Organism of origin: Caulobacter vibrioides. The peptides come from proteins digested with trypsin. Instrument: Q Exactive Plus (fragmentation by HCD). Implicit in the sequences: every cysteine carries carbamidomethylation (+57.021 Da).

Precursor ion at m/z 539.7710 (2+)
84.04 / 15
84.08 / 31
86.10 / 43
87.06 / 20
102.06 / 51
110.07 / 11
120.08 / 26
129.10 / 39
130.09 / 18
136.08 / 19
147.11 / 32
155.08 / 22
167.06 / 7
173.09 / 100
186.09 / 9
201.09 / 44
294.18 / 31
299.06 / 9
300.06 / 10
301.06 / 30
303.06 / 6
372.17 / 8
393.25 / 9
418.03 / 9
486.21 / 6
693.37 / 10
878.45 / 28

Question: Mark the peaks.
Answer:
  84.04 immonium E-H2O
  84.08 immonium K-NH3
  87.06 immonium N
  102.06 immonium E
  120.08 immonium F
  129.10 y(1)-H2O
  130.09 y(1)-NH3
  147.11 y(1)
  173.09 a(2)
  186.09 internal NA
  201.09 b(2)
  294.18 y(2)
  372.17 internal ANW
  393.25 y(3)
  486.21 internal NANW
  693.37 y(5)
  878.45 y(7)

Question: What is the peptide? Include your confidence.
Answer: AENANWVFK
Estimated confidence: 99%
Not ruled out: -

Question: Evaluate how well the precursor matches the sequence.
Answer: With a calculated m/z of 539.7694, the error comes to +2.9 ppm.

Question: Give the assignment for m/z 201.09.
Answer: For m/z 201.09, the assignment is b(2): the first 2 residues (AE), charge 1+.